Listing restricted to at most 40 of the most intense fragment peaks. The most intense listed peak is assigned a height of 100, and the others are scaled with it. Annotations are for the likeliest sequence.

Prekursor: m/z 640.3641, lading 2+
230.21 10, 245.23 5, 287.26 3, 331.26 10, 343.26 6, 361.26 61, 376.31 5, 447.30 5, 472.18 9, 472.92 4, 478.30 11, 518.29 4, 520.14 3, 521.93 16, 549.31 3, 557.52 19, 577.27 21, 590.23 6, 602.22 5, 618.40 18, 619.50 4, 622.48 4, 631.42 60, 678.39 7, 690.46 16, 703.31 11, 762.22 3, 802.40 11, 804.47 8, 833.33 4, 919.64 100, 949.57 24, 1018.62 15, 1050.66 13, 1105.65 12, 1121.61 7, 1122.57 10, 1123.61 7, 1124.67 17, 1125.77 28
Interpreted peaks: 245.23 y2-NH3, 331.26 b1, 361.26 y3, 478.30 b2, 549.31 a3, 577.27 b3, 590.23 y5, 631.42 precursor-H2O^2, 690.46 b4, 703.31 y6, 802.40 y7, 804.47 b5, 919.64 b6, 949.57 y8, 1018.62 b7, 1105.65 b8
Sequence: (+229.16)-TFVLNDVSR, probability 0.99
Modifications: a TMT 6/10/11-plex tag on the N-terminus | Chemical formula: C54[13C]4H95N14[15N]O17 | Precursor mass error: +0.1 ppm | Backbone bonds with an ion: 8 of 8 | From protein: Large subunit ribosomal protein L38e (PAPYR_7711, A0ABQ8UC90) | Species: Paratrimastix pyriformis | Neutral mass: 1278.714 Da | Residues the ladder does not order: none

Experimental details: Material from Paratrimastix pyriformis was analysed. Sample details: material: cells; tmt channels: differential centrifugation subcellular fractions (LOPIT). Proteins were cut into peptides with trypsin. These are CID spectra acquired on Orbitrap Fusion. Fragment m/z values are accurate only to about 0.5.